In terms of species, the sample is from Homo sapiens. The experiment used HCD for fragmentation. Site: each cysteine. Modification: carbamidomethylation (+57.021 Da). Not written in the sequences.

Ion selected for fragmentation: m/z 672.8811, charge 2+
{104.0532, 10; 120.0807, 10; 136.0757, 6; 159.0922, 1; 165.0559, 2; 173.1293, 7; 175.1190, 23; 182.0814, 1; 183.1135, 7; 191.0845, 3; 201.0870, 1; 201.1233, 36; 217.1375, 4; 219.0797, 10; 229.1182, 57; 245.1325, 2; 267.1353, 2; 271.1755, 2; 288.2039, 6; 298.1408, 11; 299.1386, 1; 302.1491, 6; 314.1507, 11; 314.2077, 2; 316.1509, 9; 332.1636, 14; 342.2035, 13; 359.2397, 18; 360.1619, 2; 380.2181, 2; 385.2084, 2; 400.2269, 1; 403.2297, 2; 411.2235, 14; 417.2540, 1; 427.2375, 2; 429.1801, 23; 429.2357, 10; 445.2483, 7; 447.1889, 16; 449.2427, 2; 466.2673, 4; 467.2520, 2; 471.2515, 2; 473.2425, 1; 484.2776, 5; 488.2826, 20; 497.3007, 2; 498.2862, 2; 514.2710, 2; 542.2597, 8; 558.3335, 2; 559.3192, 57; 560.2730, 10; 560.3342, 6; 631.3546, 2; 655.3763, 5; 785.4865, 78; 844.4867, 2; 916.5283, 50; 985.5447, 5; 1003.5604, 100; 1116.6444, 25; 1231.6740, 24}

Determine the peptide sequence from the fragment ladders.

Precursor: m/z 672.8811; charge: 2+; neutral mass: 1343.748 Da.

y ladder (C-terminus first), start = water + proton (19.018):
y1 175.1190: +156.1012 = R
y2 288.2039: +113.0849 = L/I
y3 359.2397: +71.0358 = A
y4 488.2826: +129.0429 = E
y5 559.3192: +71.0366 = A
y7 785.4865: +226.1673 = perhaps L/I + L/I
y8 916.5283: +131.0418 = M
y9 1003.5604: +87.0321 = S
y10 1116.6444: +113.0840 = L/I
y11 1231.6740: +115.0296 = D
MH+ minus the last y ion: 113.08 = L/I

The b series is read from the N-terminus and starts from a proton (1.007):
b2 229.1182: +228.1109 = perhaps D + L/I, or E + V, or M + P (order unknown)
b3 342.2035: +113.0853 = L/I
b4 429.2357: +87.0322 = S
b5 560.2730: +131.0373 = M

Reading, N- to C-terminus: LDLSM(226.1673 Da)AEALR (unresolved stretches are given as masses). L = Leu or Ile.

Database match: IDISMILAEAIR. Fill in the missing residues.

- IL: calculated 226.168, observed 226.1673
Its calculated mass is 1343.748 Da, and the precursor gives 1343.748.

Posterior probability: 99%
Assignments:
175.12  y1
288.20  y2
359.24  y3
488.28  y4
559.32  y5
785.49  y7
916.53  y8
1003.56  y9
1116.64  y10
1231.67  y11
229.12  b2
342.20  b3
429.24  b4
560.27  b5
271.18  y2-NH3
471.25  y4-NH3
655.38  y6-NH3
985.54  y9-H2O
411.22  b4-H2O
542.26  b5-H2O
201.12  a2
314.21  a3
191.08  int(SM-CO)
201.09  int(AE)
217.14  int(MI-CO)
219.08  int(SM)
245.13  int(MI)
298.14  int(DIS-H2O)
314.15  int(ISM-H2O)
316.15  int(DIS)
332.16  int(ISM)
385.21  int(LAEA)
445.25  int(ISMI)
447.19  int(DISM)
104.05  immonium M